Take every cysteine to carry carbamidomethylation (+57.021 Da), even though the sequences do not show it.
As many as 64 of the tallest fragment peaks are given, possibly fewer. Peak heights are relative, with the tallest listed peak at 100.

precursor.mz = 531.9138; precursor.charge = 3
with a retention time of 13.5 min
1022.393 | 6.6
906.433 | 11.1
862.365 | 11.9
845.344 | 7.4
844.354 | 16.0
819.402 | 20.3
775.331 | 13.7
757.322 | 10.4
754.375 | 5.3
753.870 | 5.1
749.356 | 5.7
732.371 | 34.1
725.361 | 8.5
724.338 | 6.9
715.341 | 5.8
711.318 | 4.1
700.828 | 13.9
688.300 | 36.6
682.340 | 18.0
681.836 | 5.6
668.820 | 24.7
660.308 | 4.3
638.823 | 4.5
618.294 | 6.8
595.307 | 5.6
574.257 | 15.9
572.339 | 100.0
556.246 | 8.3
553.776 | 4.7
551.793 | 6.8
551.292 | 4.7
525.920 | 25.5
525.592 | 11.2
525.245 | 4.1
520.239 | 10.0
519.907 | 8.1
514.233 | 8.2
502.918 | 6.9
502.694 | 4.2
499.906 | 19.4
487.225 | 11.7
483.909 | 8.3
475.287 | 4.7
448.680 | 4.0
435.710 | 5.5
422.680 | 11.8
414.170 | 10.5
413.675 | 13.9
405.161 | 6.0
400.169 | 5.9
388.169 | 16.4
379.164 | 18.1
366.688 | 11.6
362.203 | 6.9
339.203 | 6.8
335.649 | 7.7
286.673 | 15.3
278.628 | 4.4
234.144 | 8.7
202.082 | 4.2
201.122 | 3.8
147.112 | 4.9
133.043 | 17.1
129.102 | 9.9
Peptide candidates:
1. RNDTSNSSCPLQSK [99%]
Chemical formula: C61H104N22O26S | Theoretical neutral mass: 1592.7213 Da | Precursor mass error: -1.1 ppm | Intensity explained: 62% | Cleavages seen: 10 of 13
Fragment annotation:
129.102,y1-H2O
133.043,immonium C(cam)
147.112,y1
202.082,internal-SN
234.144,y2
278.628,b5-H2O(2+)
286.673,y5(2+)
335.649,b6-H2O(2+)
339.203,internal-PLQ
362.203,y3
366.688,y6(2+)
379.164,b7-H2O(2+)
388.169,b7(2+)
422.680,b8-H2O(2+)
475.287,y4
487.225,b4
502.694,b9-H2O(2+)
556.246,b5-H2O
572.339,y5
574.257,b5
660.308,a6
688.300,b6
715.341,y6-NH3
732.371,y6
757.322,b7-H2O
775.331,b7
819.402,y7
844.354,b8-H2O
845.344,b8-NH3
862.365,b8
906.433,y8
1022.393,b9

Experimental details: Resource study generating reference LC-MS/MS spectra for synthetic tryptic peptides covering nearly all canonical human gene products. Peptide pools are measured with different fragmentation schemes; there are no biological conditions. Sample details: run type: standard. The data were collected using HCD fragmentation. Sample: chemically synthesised peptides.